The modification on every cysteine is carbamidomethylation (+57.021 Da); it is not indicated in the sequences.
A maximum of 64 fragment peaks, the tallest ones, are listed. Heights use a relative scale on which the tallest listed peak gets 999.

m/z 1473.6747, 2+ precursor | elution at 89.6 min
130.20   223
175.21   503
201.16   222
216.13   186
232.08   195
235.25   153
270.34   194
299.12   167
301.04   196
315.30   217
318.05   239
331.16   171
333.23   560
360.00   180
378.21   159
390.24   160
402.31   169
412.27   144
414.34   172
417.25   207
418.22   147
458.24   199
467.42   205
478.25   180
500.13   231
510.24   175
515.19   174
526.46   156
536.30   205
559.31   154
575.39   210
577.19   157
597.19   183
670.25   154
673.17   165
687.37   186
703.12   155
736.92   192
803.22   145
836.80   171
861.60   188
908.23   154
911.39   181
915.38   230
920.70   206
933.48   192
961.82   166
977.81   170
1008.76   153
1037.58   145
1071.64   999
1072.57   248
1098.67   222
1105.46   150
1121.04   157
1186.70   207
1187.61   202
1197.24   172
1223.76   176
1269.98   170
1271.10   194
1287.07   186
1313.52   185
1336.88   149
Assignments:
| m/z | ion |
|---|---|
| 175.21 | y1 |
| 235.25 | b2 |
| 315.30 | y3-H2O |
| 331.16 | b3-H2O |
| 333.23 | y3 |
| 559.31 | y5 |
| 575.39 | b5-H2O |
| 687.37 | y6 |
| 1071.64 | y10 |
| 1072.57 | y10 isotope |
| 1186.70 | y11 |
Interpretation: FSNIMDSNSYTGDQSIDPGTEQLISAR [high, 90%]
PTMs: none
Molecular formula: C123H192N34O48S
Monoisotopic mass: 2945.3349 Da
Source protein: Aminotransferase class III (MSMEI_0766, I7G2D5)
Taxon: Mycolicibacterium smegmatis
Stretches of unproven order: F1-S2, N3-I16, P18-E21, S25-A26

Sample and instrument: Sampled organism(s): Mycolicibacterium smegmatis. The sample: material: whole cells; medium: Middlebrook 7H9; time: mid-exponential phase (OD600 0.8); genotype: wild type. The digesting enzyme was trypsin. Instrument | Orbitrap Fusion. Fragment masses are of low resolution, good to about 0.5 m/z.